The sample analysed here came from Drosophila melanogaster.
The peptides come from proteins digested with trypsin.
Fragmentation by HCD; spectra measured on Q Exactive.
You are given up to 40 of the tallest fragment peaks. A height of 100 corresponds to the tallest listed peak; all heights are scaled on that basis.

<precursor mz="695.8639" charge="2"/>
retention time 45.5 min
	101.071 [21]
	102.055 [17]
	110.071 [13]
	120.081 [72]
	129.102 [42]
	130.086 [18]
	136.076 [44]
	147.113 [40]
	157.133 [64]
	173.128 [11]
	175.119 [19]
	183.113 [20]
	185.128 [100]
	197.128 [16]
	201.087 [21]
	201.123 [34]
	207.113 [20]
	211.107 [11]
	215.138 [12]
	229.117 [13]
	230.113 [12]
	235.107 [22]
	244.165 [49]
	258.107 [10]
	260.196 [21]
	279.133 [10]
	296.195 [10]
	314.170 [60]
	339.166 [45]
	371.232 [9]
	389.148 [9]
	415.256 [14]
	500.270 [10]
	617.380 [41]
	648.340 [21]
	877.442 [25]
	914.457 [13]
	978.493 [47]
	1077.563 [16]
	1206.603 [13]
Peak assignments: 147.113 y1; 260.196 y2; 648.340 y5; 877.442 y7; 978.493 y8; 1077.563 y9; 1206.603 y10; 185.128 b2; 314.170 b3; 129.102 y1-H2O; 130.086 y1-NH3; 371.232 y3-H2O; 500.270 y4-NH3; 157.133 a2; 173.128 internal VT-CO; 183.113 internal VT-H2O; 201.087 internal AE; 201.123 internal VT; 211.107 internal EV-H2O; 229.117 internal EV; 230.113 internal TQ; 258.107 internal QE; 389.148 internal MQE; 101.071 imm. Q; 102.055 imm. E
Match: LAEVTTQMQEIK - 0.99
Elemental formula: C59H103N15O21S; Monoisotopic mass: 1389.7174 Da; Intensity explained: 62%; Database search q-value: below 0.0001; Observed mass: 1389.713 Da